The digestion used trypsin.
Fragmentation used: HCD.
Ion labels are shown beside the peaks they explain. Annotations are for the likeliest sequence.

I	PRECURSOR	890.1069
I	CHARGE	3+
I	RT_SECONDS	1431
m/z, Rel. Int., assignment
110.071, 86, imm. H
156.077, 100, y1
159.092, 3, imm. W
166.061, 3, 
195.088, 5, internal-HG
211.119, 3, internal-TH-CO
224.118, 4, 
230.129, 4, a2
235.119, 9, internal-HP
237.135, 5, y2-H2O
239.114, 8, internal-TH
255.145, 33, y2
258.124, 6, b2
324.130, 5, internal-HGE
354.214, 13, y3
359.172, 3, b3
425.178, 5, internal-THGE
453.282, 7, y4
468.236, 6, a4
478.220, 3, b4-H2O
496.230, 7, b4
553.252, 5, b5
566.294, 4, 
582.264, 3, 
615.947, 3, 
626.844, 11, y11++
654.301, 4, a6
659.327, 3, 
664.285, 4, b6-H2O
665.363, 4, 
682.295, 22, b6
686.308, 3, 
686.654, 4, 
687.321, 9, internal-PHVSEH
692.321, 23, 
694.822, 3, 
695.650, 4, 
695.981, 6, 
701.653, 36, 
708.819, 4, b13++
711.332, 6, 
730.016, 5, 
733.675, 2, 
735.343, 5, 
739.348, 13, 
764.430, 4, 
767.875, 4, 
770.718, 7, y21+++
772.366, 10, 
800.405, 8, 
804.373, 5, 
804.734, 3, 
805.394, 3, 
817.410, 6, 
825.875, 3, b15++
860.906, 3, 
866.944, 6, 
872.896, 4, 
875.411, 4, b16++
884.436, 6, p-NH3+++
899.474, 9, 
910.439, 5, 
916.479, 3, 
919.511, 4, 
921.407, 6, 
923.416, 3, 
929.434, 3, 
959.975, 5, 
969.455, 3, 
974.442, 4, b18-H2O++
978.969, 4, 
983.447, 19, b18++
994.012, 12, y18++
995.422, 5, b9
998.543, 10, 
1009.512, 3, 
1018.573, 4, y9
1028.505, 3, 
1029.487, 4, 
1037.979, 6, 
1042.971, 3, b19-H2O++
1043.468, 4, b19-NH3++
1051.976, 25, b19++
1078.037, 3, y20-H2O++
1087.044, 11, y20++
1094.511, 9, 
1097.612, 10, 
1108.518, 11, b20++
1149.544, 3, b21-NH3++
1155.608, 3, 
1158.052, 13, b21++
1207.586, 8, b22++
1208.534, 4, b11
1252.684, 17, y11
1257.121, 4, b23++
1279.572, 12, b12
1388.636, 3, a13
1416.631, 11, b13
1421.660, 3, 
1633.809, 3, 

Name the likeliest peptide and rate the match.
WATHGEPSEVNAHPHVSEHIVVVH, very high, 99%